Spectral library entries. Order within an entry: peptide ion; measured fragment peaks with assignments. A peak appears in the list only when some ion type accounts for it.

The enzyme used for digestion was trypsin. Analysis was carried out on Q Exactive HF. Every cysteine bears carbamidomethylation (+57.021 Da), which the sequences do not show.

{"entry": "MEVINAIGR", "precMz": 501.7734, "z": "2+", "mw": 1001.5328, "ions": [[72.081,40,"imm V"],[86.097,100,"imm L/I"],[104.053,16,"imm M"],[232.140,6,"y2"],[233.095,11,"a2"],[261.090,19,"b2"],[299.171,2,"int(INA)"],[345.224,2,"y3"],[360.158,5,"b3"],[416.261,3,"y4"],[530.304,9,"y5"],[643.387,9,"y6"],[742.456,8,"y7"],[871.500,3,"y8"]]}
Reliability: near certain, 99%

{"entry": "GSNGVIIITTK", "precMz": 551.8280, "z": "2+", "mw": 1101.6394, "ions": [[84.081,16,"imm K-NH3"],[86.097,100,"imm L/I"],[129.102,27,"y1-H2O"],[147.113,15,"y1"],[199.180,8,"int(II-CO)"],[215.139,7,"int(IT)"],[227.175,5,"int(II)"],[248.160,4,"y2"],[271.140,2,"int(NGV)"],[316.125,3,"b4"],[328.223,1,"int(IIT)"],[349.207,6,"y3"],[398.167,2,"b5-NH3"],[462.292,5,"y4"],[575.375,5,"y5"],[688.459,11,"y6"],[844.549,2,"y8"]]}
Reliability: near certain, 99%

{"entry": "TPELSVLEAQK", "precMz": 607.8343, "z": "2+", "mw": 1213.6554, "ions": [[84.081,21,"imm K-NH3"],[86.097,100,"imm L/I"],[102.055,12,"imm E"],[129.102,32,"y1-H2O"],[147.113,19,"y1"],[171.113,12,"a2"],[199.107,13,"b2"],[215.139,10,"int(EL-CO)"],[227.102,9,"int(PE)"],[243.134,6,"int(EL)"],[258.144,4,"y2-NH3"],[275.171,3,"y2"],[314.171,2,"int(LEA)"],[328.150,5,"b3"],[340.185,3,"int(PEL)"],[346.208,5,"y3"],[413.239,1,"int(VLEA)"],[475.251,3,"y4"],[557.311,4,"y10²⁺"],[557.811,5,"y10²⁺ iso1"],[588.335,4,"y5"],[687.401,2,"y6"],[774.434,8,"y7"],[887.521,13,"y8"],[1016.562,4,"y9"]]}
Reliability: very likely, 90%
Competing matches: ALIEAELEAQK [long shot, 5%]

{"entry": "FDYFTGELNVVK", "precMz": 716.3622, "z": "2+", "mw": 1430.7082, "ions": [[102.055,19,"imm E"],[120.081,85,"imm F"],[129.102,36,"y1-H2O"],[136.076,100,"imm Y"],[147.113,23,"y1"],[215.139,32,"int(EL-CO)"],[225.123,11,"int(EL-H2O)"],[235.107,14,"a2"],[243.133,12,"int(EL)"],[263.102,19,"b2"],[283.143,11,"int(YF-CO)"],[300.155,4,"int(GEL)"],[311.138,4,"int(YF)"],[327.202,3,"int(LNV)"],[357.176,4,"int(ELN)"],[398.169,1,"a3"],[414.199,1,"int(GELN)"],[426.164,6,"b3"],[459.292,5,"y4"],[572.378,1,"y5"],[758.438,11,"y7"],[859.488,16,"y8"],[1006.561,8,"y9"],[1169.612,5,"y10"]]}
Reliability: near certain, 99%